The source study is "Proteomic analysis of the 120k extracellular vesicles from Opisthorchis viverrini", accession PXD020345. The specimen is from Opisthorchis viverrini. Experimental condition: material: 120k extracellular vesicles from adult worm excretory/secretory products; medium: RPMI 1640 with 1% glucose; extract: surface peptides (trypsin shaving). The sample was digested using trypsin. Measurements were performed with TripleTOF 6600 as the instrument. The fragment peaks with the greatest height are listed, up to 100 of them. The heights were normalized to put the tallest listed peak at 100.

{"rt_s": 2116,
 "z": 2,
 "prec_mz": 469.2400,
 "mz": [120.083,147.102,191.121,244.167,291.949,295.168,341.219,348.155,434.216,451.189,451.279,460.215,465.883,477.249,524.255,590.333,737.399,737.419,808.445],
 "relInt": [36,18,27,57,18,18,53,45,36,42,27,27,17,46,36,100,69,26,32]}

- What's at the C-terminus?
  K, that is, lysine.

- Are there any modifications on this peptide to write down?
  Yes, list acetylation on the N-terminus.

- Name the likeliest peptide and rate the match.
  [+42.0106]-SAFIGSWK
Match probability: 0.98

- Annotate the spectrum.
  y4 477.249
y5 590.333
y6 737.399
y7 808.445
b3 348.155
y4-NH3 460.215
Imm-F 120.083

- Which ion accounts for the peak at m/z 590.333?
  The identity of the m/z 590.333 peak is y5: the last 5 residues (IGSWK), charge 1+.

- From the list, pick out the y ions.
  y4, y5, y6 and y7.

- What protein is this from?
  Cytosolic fatty-acid binding proteins domain-containing protein (T265_00140, A0A075AK05), residues 70 to 77 (not unique: other genes encoding it, 1).